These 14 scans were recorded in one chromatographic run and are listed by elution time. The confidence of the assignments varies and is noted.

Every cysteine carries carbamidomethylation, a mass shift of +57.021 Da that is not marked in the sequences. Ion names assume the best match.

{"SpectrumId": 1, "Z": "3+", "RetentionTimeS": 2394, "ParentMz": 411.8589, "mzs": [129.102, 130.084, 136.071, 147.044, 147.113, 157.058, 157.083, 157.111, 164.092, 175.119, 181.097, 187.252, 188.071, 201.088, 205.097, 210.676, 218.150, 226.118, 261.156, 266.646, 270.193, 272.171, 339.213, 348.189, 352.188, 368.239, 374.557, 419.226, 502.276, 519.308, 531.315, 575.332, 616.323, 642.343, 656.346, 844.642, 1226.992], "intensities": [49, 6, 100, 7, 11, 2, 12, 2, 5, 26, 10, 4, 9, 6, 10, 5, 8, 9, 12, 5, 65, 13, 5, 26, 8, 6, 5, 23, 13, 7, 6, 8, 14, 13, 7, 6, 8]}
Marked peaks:
147.113: y1
261.156: y2
348.189: y3
419.226: y4
270.193: b2
129.102: y1-18
339.213: b3-98
502.276: b4-98
616.323: b5-98
Peptide: RLS[Phospho]YNTASNK
Assignment confidence: 98%
Could also be: none
Precursor mass error: -0.2 ppm
Intensity explained: 41%
Cleavages seen: 5 of 9
Protein: Large ribosomal subunit protein eL34 (RPL34, P49207)
Organism: Homo sapiens

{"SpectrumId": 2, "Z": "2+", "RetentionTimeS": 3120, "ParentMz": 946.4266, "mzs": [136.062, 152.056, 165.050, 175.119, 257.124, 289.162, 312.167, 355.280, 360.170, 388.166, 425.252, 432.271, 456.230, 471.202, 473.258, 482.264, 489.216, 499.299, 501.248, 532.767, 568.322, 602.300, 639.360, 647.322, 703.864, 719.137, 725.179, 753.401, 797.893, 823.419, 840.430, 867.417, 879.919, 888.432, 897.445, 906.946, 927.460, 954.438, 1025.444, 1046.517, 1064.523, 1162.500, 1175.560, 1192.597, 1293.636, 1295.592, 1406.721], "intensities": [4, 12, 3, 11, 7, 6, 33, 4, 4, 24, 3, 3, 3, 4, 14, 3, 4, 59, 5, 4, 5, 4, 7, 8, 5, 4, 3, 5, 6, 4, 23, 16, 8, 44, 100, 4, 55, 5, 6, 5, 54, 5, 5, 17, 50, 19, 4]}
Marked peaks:
175.119: y1
289.162: y2
499.299: y4
1025.444: y9
1162.500: y10
257.124: b4
388.166: b5
501.248: b6
602.300: b7
867.417: b9
954.438: b10
568.322: y5-98
639.360: y6-98
753.401: y7-98
840.430: y8-98
927.460: y9-98
1064.523: y10-98
532.767: y10-98(2+)
1192.597: y11-98
1293.636: y12-98
647.322: y12-98(2+)
1406.721: y13-98
703.864: y13-98(2+)
797.893: y15-98(2+)
1295.592: b14-98
360.170: a5
897.445: prec-98(2+)
Peptide: AGAGMITQHSSNAS[Phospho]PINR
Assignment confidence: 99%
Could also be: none
Precursor mass error: -1.1 ppm
Intensity explained: 75%
Cleavages seen: 10 of 17
Protein: SAFB-like transcription modulator (SLTM, Q9NWH9)
Organism: Homo sapiens

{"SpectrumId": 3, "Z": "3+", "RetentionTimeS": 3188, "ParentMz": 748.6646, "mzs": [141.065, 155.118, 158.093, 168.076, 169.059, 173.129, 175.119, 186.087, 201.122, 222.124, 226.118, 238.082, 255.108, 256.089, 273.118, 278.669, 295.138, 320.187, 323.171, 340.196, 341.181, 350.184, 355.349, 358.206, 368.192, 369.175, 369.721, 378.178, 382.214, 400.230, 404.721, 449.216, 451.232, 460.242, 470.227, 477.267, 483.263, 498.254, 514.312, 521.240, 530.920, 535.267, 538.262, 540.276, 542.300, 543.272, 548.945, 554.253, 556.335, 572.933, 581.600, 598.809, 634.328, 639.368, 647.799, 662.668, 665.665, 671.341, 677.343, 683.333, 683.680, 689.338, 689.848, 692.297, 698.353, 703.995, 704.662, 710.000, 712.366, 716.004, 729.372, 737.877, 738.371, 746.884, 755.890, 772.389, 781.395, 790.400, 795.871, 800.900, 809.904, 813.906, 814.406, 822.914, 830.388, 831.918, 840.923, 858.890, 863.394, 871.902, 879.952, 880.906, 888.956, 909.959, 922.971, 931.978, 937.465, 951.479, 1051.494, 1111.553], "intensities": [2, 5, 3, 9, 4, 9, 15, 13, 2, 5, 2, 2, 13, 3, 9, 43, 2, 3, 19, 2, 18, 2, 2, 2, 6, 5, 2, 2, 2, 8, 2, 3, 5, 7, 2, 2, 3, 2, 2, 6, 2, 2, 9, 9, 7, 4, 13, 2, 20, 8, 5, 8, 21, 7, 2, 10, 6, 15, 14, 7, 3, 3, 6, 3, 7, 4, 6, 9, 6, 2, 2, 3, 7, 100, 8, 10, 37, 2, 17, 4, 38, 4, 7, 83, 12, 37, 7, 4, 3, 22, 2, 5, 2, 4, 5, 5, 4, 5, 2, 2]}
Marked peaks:
175.119: y1
556.335: y4
278.669: y4(2+)
369.175: y5(2+)
1051.494: y8
647.799: y10(2+)
795.871: y13(2+)
186.087: b2
273.118: b3
639.368: y5-98
320.187: y5-98(2+)
369.721: y6-98(2+)
477.267: y8-98(2+)
598.809: y10-98(2+)
634.328: y11-98(2+)
698.353: y12-98(2+)
746.884: y13-98(2+)
830.388: y14-98(2+)
880.906: y15-98(2+)
168.076: b2-18
169.059: b2-17
255.108: b3-18
256.089: b3-17
368.192: b4-18
470.227: b5-17
158.093: a2
716.004: prec-98(3+)
173.129: internal-SI-28
201.122: internal-SI
226.118: internal-PQ
Peptide: QGSITS[Phospho]PQANEQSVT[Phospho]PQRR
Assignment confidence: 95%
Could also be: none
Precursor mass error: -0.6 ppm
Intensity explained: 38%
Cleavages seen: 8 of 18
Protein: Serine/arginine repetitive matrix protein 2 (SRRM2, Q9UQ35)
Organism: Homo sapiens

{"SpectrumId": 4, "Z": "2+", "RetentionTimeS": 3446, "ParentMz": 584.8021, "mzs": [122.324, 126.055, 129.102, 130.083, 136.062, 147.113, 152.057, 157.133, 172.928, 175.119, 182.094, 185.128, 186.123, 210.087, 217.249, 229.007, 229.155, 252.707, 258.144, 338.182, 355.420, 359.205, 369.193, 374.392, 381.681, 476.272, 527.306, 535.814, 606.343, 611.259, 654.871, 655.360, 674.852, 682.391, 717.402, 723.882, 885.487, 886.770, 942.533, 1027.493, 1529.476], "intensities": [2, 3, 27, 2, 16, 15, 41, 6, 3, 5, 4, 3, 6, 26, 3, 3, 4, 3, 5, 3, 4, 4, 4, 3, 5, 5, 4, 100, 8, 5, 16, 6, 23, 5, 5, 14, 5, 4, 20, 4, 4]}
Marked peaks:
147.113: y1
476.272: y4
359.205: y6(2+)
186.123: b2
129.102: y1-18
258.144: y2-18
942.533: y9-98
682.391: b7-98
381.681: b7-18(2+)
535.814: prec-98(2+)
Peptide: KGS[Phospho]VLQSIEK
Assignment confidence: 99%
Could also be: none
Precursor mass error: -0.3 ppm
Intensity explained: 45%
Cleavages seen: 4 of 9
Protein: Ligand-dependent nuclear receptor-interacting factor 1 (LRIF1, Q5T3J3)
Organism: Homo sapiens

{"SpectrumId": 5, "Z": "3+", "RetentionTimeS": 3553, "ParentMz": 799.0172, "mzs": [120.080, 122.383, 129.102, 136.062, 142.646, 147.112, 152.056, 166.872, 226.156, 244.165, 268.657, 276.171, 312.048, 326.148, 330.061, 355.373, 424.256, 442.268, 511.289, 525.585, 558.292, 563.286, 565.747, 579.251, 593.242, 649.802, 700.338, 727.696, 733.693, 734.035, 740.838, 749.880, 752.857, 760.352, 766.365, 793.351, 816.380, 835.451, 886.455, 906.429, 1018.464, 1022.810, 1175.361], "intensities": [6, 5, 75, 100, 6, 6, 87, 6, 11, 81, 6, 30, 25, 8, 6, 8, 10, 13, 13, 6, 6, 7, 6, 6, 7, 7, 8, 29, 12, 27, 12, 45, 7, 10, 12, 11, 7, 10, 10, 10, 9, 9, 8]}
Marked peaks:
147.112: y1
244.165: y2
442.268: y4
793.351: y7
276.171: b2
129.102: y1-18
226.156: y2-18
424.256: y4-18
511.289: y5-98
835.451: b8-18
752.857: b15-98(2+)
766.365: prec-98(3+)
326.148: internal-PNN
120.080: imm(F)
Peptide: KFSGFSAKPNNS[Phospho]GEAPSS[Phospho]PTPK
Assignment confidence: 30%
Could also be: KFS[Phospho]GFSAKPNNSGEAPSS[Phospho]PTPK (20%); KFSGFS[Phospho]AKPNNSGEAPSS[Phospho]PTPK (20%); KFSGFSAKPNNSGEAPS[Phospho]S[Phospho]PTPK (5%); something unlisted (25%)

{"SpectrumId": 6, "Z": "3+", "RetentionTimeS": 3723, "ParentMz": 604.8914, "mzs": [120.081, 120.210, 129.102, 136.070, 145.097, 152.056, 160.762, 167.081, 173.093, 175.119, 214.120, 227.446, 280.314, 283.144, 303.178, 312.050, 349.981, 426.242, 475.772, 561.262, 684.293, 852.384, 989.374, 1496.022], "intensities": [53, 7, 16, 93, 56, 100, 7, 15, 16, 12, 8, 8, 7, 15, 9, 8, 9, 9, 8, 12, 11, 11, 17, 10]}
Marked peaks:
175.119: y1
303.178: y2
561.262: y4
173.093: b2
989.374: y8-98
145.097: a2
120.081: imm(F)
Peptide: TAFYNEDDS[Phospho]EEEQR
Assignment confidence: 80%
Could also be: TAFY[Phospho]NEDDSEEEQR (5%)
Protein: PH-interacting protein (PHIP, Q8WWQ0)
Organism: Homo sapiens

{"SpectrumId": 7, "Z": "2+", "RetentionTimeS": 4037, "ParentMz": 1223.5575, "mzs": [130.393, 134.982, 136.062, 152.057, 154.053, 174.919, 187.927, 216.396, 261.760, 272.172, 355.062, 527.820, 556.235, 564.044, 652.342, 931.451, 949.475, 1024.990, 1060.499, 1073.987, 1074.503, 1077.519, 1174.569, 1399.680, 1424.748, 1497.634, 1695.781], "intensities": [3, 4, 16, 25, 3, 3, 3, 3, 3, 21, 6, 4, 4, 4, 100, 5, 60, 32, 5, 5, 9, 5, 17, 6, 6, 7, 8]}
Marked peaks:
272.172: y2
652.342: y6
949.475: y9
1077.519: y10
1424.748: y13
1073.987: y21(2+)
1497.634: b15
931.451: y9-18
1060.499: y10-17
1024.990: y21-98(2+)
1399.680: b15-98
1174.569: prec-98(2+)
Peptide: AEVPGATGGDS[Phospho]PHLQPAEPPGEPR
Assignment confidence: 80%
Could also be: AEVPGAT[Phospho]GGDSPHLQPAEPPGEPR (5%)
Protein: Myelin expression factor 2 (MYEF2, Q9P2K5)
Organism: Homo sapiens

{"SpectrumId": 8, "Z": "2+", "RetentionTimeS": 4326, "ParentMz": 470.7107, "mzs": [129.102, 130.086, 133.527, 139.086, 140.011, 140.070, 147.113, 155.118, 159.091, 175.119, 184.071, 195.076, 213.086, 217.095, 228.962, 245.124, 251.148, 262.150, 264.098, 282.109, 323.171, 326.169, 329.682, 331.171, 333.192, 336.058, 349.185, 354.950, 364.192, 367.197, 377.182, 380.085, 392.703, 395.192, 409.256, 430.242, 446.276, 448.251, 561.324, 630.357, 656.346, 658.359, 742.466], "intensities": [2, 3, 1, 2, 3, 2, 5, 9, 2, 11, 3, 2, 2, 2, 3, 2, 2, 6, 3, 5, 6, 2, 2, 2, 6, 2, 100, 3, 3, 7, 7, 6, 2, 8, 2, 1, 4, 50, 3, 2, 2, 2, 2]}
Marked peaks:
175.119: y1
262.150: y2
349.185: y3
448.251: y4
213.086: b2
380.085: b3
245.124: y2-17
331.171: y3-18
430.242: y4-18
630.357: y6-98
195.076: b2-18
282.109: b3-98
395.192: b4-98
Peptide: [Gln->pyro-Glu]-QTS[Phospho]LVSSR
Assignment confidence: 90%
Could also be: [Gln->pyro-Glu]-QT[Phospho]SLVSSR (5%)
Precursor mass error: +0.6 ppm
Intensity explained: 68%
Cleavages seen: 6 of 7
Protein: SNW domain-containing protein 1 (SNW1, Q13573)
Organism: Homo sapiens

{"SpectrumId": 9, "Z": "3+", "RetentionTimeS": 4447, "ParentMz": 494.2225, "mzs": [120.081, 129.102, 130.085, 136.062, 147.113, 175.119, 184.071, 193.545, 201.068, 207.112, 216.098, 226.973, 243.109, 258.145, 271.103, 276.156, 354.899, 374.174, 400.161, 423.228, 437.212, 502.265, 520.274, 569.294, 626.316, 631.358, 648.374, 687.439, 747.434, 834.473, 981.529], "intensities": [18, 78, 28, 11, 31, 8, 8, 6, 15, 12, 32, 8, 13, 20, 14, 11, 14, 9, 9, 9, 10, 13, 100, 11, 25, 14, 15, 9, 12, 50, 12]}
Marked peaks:
147.113: y1
276.156: y2
423.228: y3
520.274: y4
648.374: y5
747.434: y6
834.473: y7
981.529: y8
129.102: y1-18
130.085: y1-17
258.145: y2-18
502.265: y4-18
569.294: y10-98(2+)
626.316: y11-98(2+)
374.174: internal-PFE
120.081: imm(F)
Peptide: MNS[Phospho]SFSVKPFEK
Assignment confidence: 75%
Could also be: MNSS[Phospho]FSVKPFEK (20%)
Protein: C-myc promoter-binding protein (DENND4A, Q7Z401)
Organism: Homo sapiens

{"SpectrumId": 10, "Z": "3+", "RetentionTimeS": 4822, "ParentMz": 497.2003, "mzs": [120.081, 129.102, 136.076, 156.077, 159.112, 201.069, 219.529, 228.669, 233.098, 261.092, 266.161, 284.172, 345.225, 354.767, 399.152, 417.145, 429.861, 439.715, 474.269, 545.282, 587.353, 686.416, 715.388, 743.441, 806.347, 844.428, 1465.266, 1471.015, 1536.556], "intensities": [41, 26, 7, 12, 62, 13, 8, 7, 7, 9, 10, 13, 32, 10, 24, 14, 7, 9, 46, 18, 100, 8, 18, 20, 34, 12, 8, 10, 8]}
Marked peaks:
284.172: y2
545.282: y4
715.388: y6
844.428: y7
129.102: y1-18
266.161: y2-18
417.145: b4-98
120.081: imm(F)
Peptide: S[Phospho]SMEMEGIFNHK
Assignment confidence: 45%
Could also be: SS[Phospho]MEMEGIFNHK (40%)
Protein: Triple functional domain protein (TRIO, O75962)
Organism: Homo sapiens

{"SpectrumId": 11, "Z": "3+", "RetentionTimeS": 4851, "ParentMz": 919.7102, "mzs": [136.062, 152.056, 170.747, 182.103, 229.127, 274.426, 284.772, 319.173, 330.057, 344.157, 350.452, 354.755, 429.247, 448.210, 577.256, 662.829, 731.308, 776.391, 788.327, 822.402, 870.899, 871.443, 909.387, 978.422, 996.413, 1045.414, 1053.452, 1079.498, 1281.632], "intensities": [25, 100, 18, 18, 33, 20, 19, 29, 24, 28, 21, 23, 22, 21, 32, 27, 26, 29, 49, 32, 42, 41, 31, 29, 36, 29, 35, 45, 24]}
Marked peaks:
319.173: y3
577.256: y5
776.391: y7
1079.498: y10
344.157: b4
1045.414: y19-98(2+)
Peptide: ASQGLLS[Phospho]SIENS[Phospho]ESDSSEAKEEGSR
Assignment confidence: 20%
Could also be: ASQGLLS[Phospho]S[Phospho]IENSESDSSEAKEEGSR (15%); ASQGLLS[Phospho]SIENSES[Phospho]DSSEAKEEGSR (15%); ASQGLLSS[Phospho]IENS[Phospho]ESDSSEAKEEGSR (15%); something unlisted (35%)

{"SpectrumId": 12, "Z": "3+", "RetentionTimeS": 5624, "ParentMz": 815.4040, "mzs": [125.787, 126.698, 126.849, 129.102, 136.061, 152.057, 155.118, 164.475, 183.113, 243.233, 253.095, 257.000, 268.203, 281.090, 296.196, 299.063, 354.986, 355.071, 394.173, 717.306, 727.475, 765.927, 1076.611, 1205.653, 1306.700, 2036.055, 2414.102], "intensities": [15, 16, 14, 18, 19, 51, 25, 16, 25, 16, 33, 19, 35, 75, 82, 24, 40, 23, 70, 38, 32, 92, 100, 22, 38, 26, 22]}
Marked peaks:
727.475: y7
1076.611: y10
1205.653: y11
1306.700: y12
281.090: b2
394.173: b3
129.102: y1-18
183.113: b2-98
296.196: b3-98
253.095: a2
Peptide: S[Phospho]ILLGSGDSEVTEPDHPVLASIK
Assignment confidence: 90%
Could also be: none
Precursor mass error: +0.7 ppm
Intensity explained: 50%
Cleavages seen: 6 of 22
Protein: Zinc finger and BTB domain-containing protein 2 (ZBTB2, Q8N680)
Organism: Homo sapiens

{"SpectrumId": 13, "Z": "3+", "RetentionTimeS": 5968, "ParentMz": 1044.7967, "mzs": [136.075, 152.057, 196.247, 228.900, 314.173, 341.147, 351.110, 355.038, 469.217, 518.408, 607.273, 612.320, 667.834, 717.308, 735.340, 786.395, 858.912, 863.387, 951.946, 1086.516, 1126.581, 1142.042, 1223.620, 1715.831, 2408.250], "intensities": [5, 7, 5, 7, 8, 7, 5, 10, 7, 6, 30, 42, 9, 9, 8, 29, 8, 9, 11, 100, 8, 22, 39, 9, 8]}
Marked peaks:
786.395: y7
1126.581: y10
1223.620: y11
612.320: y11(2+)
858.912: y15(2+)
951.946: y16(2+)
1086.516: y19(2+)
667.834: y12-17(2+)
1142.042: y20-17(2+)
607.273: b6-98
735.340: b7-98
863.387: b8-98
341.147: internal-PDQ
136.075: imm(Y)
Peptide: [Gln->pyro-Glu]-QTLS[Phospho]PDQQPTAWSYDQPPKDSPLGPCR
Assignment confidence: 80%
Could also be: [Gln->pyro-Glu]-QT[Phospho]LSPDQQPTAWSYDQPPKDSPLGPCR (10%)
Protein: Phosphatidylinositol 3,4,5-trisphosphate 5-phosphatase 1 (INPP5D, Q92835)
Organism: Homo sapiens

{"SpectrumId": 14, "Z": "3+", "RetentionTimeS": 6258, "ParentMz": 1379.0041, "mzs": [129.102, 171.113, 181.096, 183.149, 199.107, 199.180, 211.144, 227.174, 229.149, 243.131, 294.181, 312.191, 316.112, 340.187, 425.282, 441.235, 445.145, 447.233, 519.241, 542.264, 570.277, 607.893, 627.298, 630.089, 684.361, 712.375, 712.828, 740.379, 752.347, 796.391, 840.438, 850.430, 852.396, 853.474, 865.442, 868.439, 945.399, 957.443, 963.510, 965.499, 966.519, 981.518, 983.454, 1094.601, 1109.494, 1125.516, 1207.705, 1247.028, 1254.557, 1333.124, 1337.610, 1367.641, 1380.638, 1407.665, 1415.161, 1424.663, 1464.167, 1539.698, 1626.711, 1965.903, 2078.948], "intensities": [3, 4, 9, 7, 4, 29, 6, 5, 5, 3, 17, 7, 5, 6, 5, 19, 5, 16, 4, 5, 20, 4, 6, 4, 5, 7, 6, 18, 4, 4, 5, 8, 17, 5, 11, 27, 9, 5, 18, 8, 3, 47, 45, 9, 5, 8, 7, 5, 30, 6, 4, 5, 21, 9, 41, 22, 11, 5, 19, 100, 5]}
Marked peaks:
447.233: y3
852.396: y6
965.499: y7
1125.516: y8
1254.557: y9
1424.663: y11
712.828: y11(2+)
1539.698: y12
1626.711: y13
1965.903: y16
983.454: y16(2+)
2078.948: y17
227.174: b2
425.282: b4
853.474: b8
1094.601: b10
1207.705: b11
129.102: y1-18
199.180: a2
171.113: internal-GL
181.096: internal-PT-18
183.149: internal-IP-28
199.107: internal-PT
211.144: internal-IP
294.181: internal-IPT-18
312.191: internal-IPT
316.112: internal-EEG
340.187: internal-PLE
441.235: internal-PTLE
570.277: internal-PTLEE
627.298: internal-PTLEEG
Peptide: IIPTLEEGLQLPS[Phospho]PTATSQLPLESDAVECLNYQHYK
Assignment confidence: 60%
Could also be: IIPTLEEGLQLPSPTATS[Phospho]QLPLESDAVECLNYQHYK (15%); IIPTLEEGLQLPSPTAT[Phospho]SQLPLESDAVECLNYQHYK (5%); IIPTLEEGLQLPSPT[Phospho]ATSQLPLESDAVECLNYQHYK (5%)
Protein: Heterogeneous nuclear ribonucleoprotein K (HNRNPK, P61978)
Organism: Homo sapiens

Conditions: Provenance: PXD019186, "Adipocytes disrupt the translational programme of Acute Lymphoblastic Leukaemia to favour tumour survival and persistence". In terms of species, the sample is from Homo sapiens. Experimental condition: strain: Nalm-6; material: leukaemia cells isolated from co-culture; health: acute lymphoblastic leukaemia; medium: RPMI 1640 with 10% FBS; extract: phosphopeptides (TiO2 enrichment). Enzymatic digestion was performed using trypsin. Spectra from Q Exactive.